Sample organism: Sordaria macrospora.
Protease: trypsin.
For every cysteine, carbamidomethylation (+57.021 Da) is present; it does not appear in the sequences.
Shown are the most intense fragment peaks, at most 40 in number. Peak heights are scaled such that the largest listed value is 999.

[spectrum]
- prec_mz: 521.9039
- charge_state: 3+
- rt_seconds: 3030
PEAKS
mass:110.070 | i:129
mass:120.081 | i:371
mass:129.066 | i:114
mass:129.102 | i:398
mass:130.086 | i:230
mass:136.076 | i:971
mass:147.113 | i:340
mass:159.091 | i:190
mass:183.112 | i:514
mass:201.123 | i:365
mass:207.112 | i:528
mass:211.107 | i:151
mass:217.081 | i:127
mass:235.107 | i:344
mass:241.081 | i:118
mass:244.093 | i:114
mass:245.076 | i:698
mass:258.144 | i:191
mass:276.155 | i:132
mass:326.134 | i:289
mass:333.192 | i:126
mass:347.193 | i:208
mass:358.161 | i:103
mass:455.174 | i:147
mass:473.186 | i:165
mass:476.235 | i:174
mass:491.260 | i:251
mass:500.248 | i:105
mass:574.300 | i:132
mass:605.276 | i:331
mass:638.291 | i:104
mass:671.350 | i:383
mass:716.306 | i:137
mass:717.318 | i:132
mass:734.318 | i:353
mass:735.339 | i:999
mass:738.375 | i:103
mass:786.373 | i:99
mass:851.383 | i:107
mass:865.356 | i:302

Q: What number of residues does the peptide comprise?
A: Length: 13 residues.

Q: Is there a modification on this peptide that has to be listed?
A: Yes. Modification list: oxidation on M9.

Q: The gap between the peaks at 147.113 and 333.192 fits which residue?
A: It works out to 186.079, which fits tryptophan (W) (residue mass 186.079).

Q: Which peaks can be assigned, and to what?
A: y1-H2O (129.102); y1-NH3 (130.086); y1 (147.113); imm. W (159.091); a2 (201.123); b2-H2O (211.107); b3-H2O (326.134); y2 (333.192); DEI internal (358.161); b4-H2O (455.174); b4 (473.186); y4 (491.260); y5-CH4SO (574.300); y5 (638.291); y6-CH4SO (671.350); y6 (735.339); y7-CH4SO (786.373)

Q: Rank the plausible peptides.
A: EVDEIQDPM[Oxidation]GTWK
Confidence: 99%

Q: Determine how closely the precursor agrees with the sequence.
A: Taking 521.9047 as the calculated m/z, the error equals -1.5 ppm.

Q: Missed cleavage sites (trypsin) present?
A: No missed cleavages.

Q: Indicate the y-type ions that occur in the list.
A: y1, y2, y4, y5 and y6.